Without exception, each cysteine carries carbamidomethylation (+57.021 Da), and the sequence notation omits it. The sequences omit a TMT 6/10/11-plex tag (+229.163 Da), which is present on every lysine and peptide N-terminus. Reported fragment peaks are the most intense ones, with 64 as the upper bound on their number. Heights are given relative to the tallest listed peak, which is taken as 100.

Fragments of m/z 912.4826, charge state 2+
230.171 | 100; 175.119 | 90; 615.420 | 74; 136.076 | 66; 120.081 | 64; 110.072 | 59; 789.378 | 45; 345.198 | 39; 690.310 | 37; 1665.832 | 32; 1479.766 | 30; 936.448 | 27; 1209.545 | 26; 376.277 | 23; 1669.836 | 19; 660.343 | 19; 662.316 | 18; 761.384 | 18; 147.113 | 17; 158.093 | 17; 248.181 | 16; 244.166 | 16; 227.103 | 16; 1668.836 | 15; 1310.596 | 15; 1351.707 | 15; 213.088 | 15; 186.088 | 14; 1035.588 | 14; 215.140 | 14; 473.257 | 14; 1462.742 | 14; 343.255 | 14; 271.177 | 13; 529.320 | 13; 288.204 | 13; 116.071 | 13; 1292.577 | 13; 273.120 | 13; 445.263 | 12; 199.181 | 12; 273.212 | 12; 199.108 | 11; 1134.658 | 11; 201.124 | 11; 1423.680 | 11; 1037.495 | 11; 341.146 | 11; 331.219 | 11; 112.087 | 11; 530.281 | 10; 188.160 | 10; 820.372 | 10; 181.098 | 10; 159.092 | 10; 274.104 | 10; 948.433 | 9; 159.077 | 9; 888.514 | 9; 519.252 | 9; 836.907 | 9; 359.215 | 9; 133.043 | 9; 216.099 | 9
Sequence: DQGCVFTGDTLLIR [99%]
PTMs: only the fixed ones
Calculated monoisotopic mass: 1822.9450 Da
Precursor mass error: +3.1 ppm
From protein: Persulfide dioxygenase ETHE1, mitochondrial (CG30022;CG30023, Q86PD3)
Position in protein: 170-183
Protein's organism: Drosophila melanogaster
Annotated peaks: 175.119 y1+ +R; 288.204 y2+ +I; 615.420 y5+ +TLL; 888.514 y8+ +TGD; 1035.588 y9+ +F; 1134.658 y10+ +V; 1351.707 y12+ +GC; 1479.766 y13+ +Q; 345.198 b1+ +D; 473.257 b2+ +Q; 530.281 b3+ +G; 690.310 b4+ +C; 789.378 b5+ +V; 936.448 b6+ +F; 1037.495 b7+ +T; 1209.545 b9+ +GD; 1310.596 b10+ +T; 1423.680 b11+ +L; 158.093 y1-NH3+; 271.177 y2-NH3+; 1462.742 y13-NH3+; 1292.577 b10-H2O+; 445.263 a2+; 662.316 a4+; 761.384 a5+; 159.077 internal TG; 186.088 internal QG; 215.140 internal TL; 274.104 internal TGD; 112.087 imm. R-NH3; 120.081 imm. F; 133.043 imm. C(cam); 230.171 intact tag

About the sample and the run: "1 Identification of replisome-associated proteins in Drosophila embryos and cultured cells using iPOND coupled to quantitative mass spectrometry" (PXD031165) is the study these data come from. Sample source (organism): Drosophila melanogaster. Sample details: extract: iPOND streptavidin pull-down of EdU-labelled nascent chromatin; multiplexed conditions: EdU pulse and thymidine chase replicates. For digestion, trypsin was used. Tandem mass spectra were obtained by HCD.